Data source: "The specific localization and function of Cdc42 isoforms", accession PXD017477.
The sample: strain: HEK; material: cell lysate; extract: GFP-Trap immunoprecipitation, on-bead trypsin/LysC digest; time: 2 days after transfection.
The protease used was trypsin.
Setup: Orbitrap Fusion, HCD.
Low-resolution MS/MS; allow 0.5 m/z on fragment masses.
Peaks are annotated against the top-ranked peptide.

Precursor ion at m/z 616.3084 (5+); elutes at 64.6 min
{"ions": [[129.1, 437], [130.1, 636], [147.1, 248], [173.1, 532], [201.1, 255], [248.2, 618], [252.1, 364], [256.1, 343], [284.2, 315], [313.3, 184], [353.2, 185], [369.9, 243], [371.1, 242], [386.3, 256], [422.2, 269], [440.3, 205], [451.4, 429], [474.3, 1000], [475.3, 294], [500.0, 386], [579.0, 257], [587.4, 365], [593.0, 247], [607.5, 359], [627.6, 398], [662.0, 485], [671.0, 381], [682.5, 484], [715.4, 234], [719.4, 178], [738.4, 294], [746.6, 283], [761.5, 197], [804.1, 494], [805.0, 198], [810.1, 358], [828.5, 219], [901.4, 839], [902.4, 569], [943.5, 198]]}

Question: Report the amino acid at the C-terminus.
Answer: Lysine (K)

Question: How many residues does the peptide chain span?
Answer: Number of residues: 27.

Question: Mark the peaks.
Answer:
147.1 → y1 +K
248.2 → y2 +T
474.3 → y4 +PE
587.4 → y5 +L
715.4 → y6 +K
828.5 → y7 +I
943.5 → y8 +D
682.5 → y12(2+)
746.6 → y14(2+) +GA
804.1 → y15(2+) +D
252.1 → b2 +NH
313.3 → b5(2+) +HVH
738.4 → b6 +L
369.9 → b6(2+)
901.4 → b7 +Y
451.4 → b7(2+)
500.0 → b8(2+) +P
593.0 → b9(2+) +W
129.1 → y1-18
475.3 → y4 M+1
902.4 → b7 M+1

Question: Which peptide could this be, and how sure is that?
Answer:
  NHHVHLYPWSSLDGAEGSFDIKLPETK (99%)

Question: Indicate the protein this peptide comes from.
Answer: Serine/threonine-protein kinase MRCK beta (CDC42BPB, Q9Y5S2), residues 1300 to 1326.